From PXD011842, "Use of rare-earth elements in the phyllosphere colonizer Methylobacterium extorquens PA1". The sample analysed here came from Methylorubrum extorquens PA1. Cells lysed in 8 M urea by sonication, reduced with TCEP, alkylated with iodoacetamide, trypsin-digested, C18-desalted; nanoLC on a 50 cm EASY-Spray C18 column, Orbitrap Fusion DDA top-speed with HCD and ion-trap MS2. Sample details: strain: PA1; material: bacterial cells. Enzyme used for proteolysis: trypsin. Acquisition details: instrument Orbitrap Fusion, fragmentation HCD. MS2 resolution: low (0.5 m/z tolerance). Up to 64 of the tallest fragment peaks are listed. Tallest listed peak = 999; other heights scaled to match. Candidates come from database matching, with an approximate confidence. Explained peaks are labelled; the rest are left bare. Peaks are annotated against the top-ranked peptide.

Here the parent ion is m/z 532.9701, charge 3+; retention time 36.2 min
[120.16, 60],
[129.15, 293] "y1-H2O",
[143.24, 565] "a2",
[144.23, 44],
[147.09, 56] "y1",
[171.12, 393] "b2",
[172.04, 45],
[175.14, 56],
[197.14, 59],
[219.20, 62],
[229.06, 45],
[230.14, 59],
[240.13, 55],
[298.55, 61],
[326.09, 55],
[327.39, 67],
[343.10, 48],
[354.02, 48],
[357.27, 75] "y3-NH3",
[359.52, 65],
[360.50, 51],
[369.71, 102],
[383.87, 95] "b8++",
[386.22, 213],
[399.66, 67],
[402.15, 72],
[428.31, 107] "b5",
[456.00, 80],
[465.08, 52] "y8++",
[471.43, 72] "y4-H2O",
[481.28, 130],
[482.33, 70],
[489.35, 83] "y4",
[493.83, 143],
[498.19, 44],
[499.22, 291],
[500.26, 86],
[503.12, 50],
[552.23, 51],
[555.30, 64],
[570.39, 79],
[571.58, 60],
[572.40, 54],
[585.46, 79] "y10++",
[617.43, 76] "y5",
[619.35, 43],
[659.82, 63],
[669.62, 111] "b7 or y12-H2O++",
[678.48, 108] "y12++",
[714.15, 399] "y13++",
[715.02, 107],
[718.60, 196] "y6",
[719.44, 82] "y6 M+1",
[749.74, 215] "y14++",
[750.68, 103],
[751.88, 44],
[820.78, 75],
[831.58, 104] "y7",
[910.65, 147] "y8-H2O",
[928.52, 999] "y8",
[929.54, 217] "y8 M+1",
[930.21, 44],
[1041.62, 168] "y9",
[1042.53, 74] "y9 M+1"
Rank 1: VAAGEKLPLTQDQVK
Reliability: 0.99
Precursor error: +0.1 ppm | Share of listed intensity explained: 61% | Bonds covered: 11 of 14 | Observed mass: 1595.888 Da | Order not shown by the fragments: G4-E5, D12-V14